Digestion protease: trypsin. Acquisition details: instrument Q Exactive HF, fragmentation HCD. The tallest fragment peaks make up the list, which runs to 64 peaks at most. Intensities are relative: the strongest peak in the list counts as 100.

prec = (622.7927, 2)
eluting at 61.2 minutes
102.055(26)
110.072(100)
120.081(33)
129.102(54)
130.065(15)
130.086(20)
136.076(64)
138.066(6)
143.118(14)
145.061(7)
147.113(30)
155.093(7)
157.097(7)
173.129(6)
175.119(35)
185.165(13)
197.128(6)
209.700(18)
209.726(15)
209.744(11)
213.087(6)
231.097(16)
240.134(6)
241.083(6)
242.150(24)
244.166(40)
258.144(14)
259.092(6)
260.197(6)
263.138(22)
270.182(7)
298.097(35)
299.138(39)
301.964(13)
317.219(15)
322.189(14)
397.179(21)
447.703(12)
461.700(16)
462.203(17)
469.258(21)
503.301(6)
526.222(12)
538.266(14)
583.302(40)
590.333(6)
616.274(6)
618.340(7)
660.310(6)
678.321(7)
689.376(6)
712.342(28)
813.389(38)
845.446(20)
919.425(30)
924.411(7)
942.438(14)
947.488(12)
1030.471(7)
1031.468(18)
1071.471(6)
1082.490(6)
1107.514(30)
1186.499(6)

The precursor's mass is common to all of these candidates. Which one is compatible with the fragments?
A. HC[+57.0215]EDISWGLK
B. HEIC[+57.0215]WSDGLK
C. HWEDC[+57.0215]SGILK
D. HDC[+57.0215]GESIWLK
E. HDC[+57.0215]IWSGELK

Pick A, HC[+57.0215]EDISWGLK.

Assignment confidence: 99%
Matched peaks: 102.06 is immonium E, 110.07 is immonium H, 129.10 is y1-H2O, 130.09 is y1-NH3, 147.11 is y1, 260.20 is y2, 298.10 is b2, 317.22 is y3, 503.30 is y4, 590.33 is y5, 947.49 is y8, 1107.51 is y9
Further peaks fit a co-eluting peptide: YYDDAAC[+57.0215]VLR, charge 2, m/z 623.28; its peaks: 175.12 is y1, 618.34 is y5, 689.38 is y6, 919.43 is y8, 1082.49 is y9